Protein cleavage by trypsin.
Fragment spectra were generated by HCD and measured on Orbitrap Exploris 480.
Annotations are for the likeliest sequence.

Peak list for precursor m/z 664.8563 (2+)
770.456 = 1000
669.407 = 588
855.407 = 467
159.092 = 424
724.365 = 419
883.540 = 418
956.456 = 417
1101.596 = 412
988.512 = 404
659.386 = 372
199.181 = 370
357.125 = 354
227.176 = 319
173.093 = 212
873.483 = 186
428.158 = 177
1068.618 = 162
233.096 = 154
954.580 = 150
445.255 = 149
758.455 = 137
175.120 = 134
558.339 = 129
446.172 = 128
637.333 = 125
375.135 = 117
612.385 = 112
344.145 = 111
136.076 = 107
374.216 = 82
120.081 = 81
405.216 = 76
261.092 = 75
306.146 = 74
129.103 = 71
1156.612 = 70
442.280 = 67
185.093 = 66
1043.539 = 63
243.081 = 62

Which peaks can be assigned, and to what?
y2 at 173.09 | a2 at 233.10 | b2-H2O at 243.08 | b2 at 261.09 | b3-H2O at 357.13 | b3 at 375.14 | b4-H2O at 428.16 | y4 at 442.28 | b4 at 446.17 | y6 at 612.39 | y7 at 669.41 | y8 at 770.46 | y9 at 883.54 | y10 at 954.58 | b10 at 1043.54 | y11 at 1068.62 | b11 at 1156.61

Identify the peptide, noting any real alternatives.
EMNALTGGLRLPG [99%]

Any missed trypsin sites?
It contains 1, located after R10.